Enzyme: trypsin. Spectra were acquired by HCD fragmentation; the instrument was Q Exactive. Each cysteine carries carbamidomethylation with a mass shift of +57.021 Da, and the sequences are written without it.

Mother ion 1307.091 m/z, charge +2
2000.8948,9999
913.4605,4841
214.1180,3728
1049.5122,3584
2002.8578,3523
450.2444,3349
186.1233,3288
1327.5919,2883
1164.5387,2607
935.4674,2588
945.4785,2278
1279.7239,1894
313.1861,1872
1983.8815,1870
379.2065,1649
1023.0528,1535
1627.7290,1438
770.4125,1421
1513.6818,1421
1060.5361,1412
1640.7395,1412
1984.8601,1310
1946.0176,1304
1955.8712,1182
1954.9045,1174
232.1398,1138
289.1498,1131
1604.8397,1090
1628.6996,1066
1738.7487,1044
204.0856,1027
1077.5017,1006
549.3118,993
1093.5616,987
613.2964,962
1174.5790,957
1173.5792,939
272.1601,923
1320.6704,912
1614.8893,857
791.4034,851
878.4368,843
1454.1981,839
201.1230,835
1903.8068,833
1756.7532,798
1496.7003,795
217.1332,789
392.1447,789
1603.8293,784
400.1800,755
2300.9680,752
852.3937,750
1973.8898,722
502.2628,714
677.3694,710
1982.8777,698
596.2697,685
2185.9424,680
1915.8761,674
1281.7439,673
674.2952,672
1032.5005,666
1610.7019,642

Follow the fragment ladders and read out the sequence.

With a charge of 2+, the precursor at m/z 1307.091 amounts to 2612.167 Da as a neutral molecule.

y series from the C-terminal end, starting value H2O + H+ (19.018):
y2 232.1398: +213.1220 = possibly G + R, or N + V (order not shown)
y3 379.2065: +147.0667 = F
y4 450.2444: +71.0379 = A
y5 549.3118: +99.0674 = V
y6 677.3694: +128.0576 = Q
y7 791.4034: +114.0340 = N
y8 878.4368: +87.0334 = S
y9 935.4674: +57.0306 = G
y10 1049.5122: +114.0448 = N
y11 1164.5387: +115.0265 = D
y12 1327.5919: +163.0532 = Y
y13 1513.6818: +186.0899 = W
y14 1627.7290: +114.0472 = N
y15 1756.7532: +129.0242 = perhaps E
y16 1903.8068: +147.0536 = F
y ion 2185.9424: +282.1356 = a stretch of undetermined residues
y ion 2300.9680: +115.0256 = D
The last y ion falls 312.21 short of MH+, which corresponds to perhaps R + R

b ladder from the N-terminus, baseline proton = 1.007:
b2 214.1180: +213.1107 = possibly G + R, or N + V (order not shown)
b3 313.1861: +99.0681 = V
b ion 613.2964: +300.1103 = possibly H + Y, or N + W (order not shown)

The complement of y 2185.9424 lies 185.06 from b 613.2964: a stretch of undetermined residues
The complement of y 1903.8068 lies 97.08 from b 613.2964: P

These steps get as far as [gap 213.1107]VD[gap 185.06]PF[gap 129.0242]NWYDNGSNQVAF[gap 213.1220], leaving the gaps open.

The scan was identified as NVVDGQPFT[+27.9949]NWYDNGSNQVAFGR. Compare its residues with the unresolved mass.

- NV: calculated 213.111, observed 213.1107
- GQ: calculated 185.080, observed 185.06
- T[+27.9949]: calculated 129.043, observed 129.0242
- GR: calculated 213.123, observed 213.1220
Calculated mass 2612.168 Da; observed 2612.167 Da.

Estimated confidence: strong, 90%
Ions assigned: a2 (186.12), b2 (214.12), y2 (232.14), b3 (313.19), y3 (379.21), internal VDGQ (400.18), y4 (450.24), y5 (549.31), b6-NH3 (596.27), b6 (613.30), internal PFT[+27.9949]NW (674.30), y6 (677.37), y7 (791.40), y8 (878.44), y9 (935.47), y10-NH3 (1032.50), y10 (1049.51), y11 (1164.54), y12 (1327.59), y13 (1513.68), y14-NH3 (1610.70), y14 (1627.73), y15-H2O (1738.75), y15 (1756.75), y16 (1903.81), y17-H2O (1982.88), y17-NH3 (1983.88), y17 (2000.89), y19 (2185.94), y20 (2300.97)